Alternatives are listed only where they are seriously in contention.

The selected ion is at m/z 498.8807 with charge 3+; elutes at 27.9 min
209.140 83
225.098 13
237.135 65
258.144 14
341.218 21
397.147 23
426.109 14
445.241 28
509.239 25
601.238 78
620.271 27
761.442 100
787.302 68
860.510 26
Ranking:
1) HSGDFGADAQGAM[Oxidation]SK (confidence 90%)
PTMs: oxidation on M13; Molecular formula: C60H91N19O24S; Calculated mass: 1493.6205 Da; Precursor error: -0.2 ppm; Bonds covered: 5 of 14; Protein match: Myoglobin (Mb, P04247); Protein positions: 120-134; Measured neutral mass: 1493.620 Da
Assignments: 225.098 b2, 397.147 b4, 445.241 y5-CH4SO, 509.239 y5, 601.238 b6, 620.271 y6-NH3, 787.302 b8

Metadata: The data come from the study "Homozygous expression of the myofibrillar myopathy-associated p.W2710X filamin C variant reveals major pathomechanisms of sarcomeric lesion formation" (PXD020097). Species of origin: Mus musculus. Recorded for this sample: material: soleus muscle fiber sarcoplasm, laser-microdissected; extract: tryptic digest. enzyme=trypsin. Data were collected on Q Exactive.